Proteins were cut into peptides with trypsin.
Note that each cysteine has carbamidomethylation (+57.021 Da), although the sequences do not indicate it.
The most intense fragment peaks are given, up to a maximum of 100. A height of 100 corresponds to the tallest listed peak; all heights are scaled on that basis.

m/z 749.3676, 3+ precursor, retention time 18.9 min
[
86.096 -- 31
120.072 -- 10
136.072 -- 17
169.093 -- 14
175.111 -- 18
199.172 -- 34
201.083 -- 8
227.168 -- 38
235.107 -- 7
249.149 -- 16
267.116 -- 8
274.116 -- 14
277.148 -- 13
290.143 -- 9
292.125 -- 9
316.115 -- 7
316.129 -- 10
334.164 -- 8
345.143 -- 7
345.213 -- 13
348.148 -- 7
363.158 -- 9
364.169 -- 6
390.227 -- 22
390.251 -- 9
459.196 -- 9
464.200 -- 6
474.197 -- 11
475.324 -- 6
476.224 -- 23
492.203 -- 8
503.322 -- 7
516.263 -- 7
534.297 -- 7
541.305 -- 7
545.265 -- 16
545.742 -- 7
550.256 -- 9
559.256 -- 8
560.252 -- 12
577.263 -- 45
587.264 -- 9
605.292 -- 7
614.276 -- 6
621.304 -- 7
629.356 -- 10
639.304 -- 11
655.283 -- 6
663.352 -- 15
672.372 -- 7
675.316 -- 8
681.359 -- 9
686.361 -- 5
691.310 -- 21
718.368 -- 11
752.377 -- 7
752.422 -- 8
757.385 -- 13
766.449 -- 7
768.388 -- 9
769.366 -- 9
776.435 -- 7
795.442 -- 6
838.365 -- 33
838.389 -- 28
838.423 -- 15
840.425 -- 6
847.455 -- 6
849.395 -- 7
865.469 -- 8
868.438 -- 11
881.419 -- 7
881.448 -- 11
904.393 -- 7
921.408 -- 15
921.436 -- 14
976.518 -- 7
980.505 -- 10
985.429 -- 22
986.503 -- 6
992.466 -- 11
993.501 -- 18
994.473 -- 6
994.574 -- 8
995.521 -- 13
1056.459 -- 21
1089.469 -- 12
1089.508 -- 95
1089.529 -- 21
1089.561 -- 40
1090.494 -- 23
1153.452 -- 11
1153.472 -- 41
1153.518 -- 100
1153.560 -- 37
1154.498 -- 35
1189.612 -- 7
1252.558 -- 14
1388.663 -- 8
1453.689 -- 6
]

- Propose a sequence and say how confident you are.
  IIYLGSFAEVPAM(+15.99)FNTWDR, probability 0.99

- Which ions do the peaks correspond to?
  86.10 imm(L/I); 290.14 y2; 316.13 PAM(+15.99) internal; 459.20 y3-NH3; 475.32 a4; 476.22 y3; 503.32 b4; 559.26 y4-H2O; 560.25 y4-NH3; 577.26 y4; 629.36 b6-H2O; 691.31 y5; 776.44 b7-H2O; 838.39 y6; 847.46 b8-H2O; 865.47 b8; 976.52 b9-H2O; 985.43 y7; 1056.46 y8; 1089.51 y9-CH4SO; 1153.52 y9; 1252.56 y10; 1388.66 y12-CH4SO

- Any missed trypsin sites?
  Missed cleavages: none.

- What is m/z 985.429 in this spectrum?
  Ion: y7. m/z: 985.429. Corresponds to the last 7 residues (MFNTWDR), charge 1+.

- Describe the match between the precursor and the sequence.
  With a calculated m/z of 749.3699, the error comes to -3.0 ppm.